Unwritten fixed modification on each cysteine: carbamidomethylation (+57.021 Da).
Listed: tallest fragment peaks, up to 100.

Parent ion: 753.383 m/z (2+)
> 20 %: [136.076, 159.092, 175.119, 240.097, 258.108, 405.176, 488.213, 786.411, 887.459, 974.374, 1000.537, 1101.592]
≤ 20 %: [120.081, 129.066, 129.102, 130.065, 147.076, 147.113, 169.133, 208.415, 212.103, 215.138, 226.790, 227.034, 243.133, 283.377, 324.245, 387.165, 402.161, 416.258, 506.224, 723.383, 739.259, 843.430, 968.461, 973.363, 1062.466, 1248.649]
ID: (ac)-SQFTITPGSEQIR - probable
Cleavages seen: 7 of 12
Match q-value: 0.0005
Source protein: Aconitate hydratase, mitochondrial (ACO2, Q99798)
Precursor neutral mass: 1504.751 Da
Order taken from the database: S1-Q2, P7-E10, Q11-I12
Ions assigned:
786.411: y7
258.108: b2
887.459: y8
240.097: b2-18
1101.592: y10
1000.537: y9
488.213: b4-18
175.119: y1
405.176: b3
1248.649: y11
120.081: F immonium
387.165: b3-18
402.161: int. GSEQ
416.258: y3
215.138: int. TI
506.224: b4

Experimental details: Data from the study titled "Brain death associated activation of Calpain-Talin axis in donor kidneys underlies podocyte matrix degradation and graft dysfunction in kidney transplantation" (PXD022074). The sample originates from Homo sapiens. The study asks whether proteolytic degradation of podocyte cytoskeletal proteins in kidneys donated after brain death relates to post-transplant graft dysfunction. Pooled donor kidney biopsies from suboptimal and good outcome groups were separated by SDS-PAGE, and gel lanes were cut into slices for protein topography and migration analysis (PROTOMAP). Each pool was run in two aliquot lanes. Sample details: run type: fraction series; material: kidney cortex biopsy, pooled; fraction: gel slice 09. The digest was prepared with trypsin. Measurements were performed with Q Exactive HF as the instrument.